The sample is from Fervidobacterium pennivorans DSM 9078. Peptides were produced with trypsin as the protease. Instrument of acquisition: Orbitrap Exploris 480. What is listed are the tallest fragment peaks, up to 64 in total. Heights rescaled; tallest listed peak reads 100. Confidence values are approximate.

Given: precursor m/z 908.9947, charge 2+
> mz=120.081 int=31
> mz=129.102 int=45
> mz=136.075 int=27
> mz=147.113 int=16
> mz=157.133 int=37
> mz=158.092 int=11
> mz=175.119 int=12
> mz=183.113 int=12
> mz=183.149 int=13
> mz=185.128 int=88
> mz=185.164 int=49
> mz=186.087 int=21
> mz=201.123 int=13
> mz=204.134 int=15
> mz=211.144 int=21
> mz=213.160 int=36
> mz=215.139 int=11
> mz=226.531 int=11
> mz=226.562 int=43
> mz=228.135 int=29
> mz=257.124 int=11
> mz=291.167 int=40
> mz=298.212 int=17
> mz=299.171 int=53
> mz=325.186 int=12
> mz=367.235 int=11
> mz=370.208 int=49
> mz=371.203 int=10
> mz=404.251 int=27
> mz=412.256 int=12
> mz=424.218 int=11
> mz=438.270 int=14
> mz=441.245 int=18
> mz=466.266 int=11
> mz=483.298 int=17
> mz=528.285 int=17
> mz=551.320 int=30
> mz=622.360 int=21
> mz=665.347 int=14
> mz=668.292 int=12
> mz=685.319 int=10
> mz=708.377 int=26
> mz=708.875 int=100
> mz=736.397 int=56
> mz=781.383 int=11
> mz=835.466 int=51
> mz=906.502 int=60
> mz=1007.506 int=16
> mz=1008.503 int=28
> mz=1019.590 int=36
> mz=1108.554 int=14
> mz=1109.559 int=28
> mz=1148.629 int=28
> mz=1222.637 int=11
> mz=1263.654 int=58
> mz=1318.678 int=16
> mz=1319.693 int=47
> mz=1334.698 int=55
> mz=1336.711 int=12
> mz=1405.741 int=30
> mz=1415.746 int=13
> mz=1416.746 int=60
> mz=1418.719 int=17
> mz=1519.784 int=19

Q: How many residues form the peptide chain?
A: Its length is 18 residues.

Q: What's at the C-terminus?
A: Lysine (K).

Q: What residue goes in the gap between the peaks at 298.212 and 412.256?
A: A residue mass of 114.043, that of asparagine (N), matches the observed gap of 114.044.

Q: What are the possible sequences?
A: IALNAADELAVNAFLSGK 99%

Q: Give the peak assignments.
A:
185.13  b2
906.50  y9
1263.65  y12
736.40  y7
1334.70  y13
299.17  internal-ALN
835.47  y8
370.21  internal-ALNA
129.10  y1-H2O
291.17  y3
157.13  a2
1019.59  y10
120.08  F immonium
1405.74  y14
551.32  y5
228.14  internal-LN
1148.63  y11
404.25  y4
622.36  y6
186.09  internal-NA
1519.78  y15
483.30  b5
298.21  b3
147.11  y1
204.13  y2
201.12  internal-LS
412.26  b4
183.11  internal-LS-H2O
158.09  internal-NA-CO
257.12  internal-NAA
466.27  b5-NH3
781.38  b8-NH3

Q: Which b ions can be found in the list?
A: b2, b3, b4 and b5.

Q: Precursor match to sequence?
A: The theoretical value, m/z 908.9938, yields a relative error of +1.0 ppm.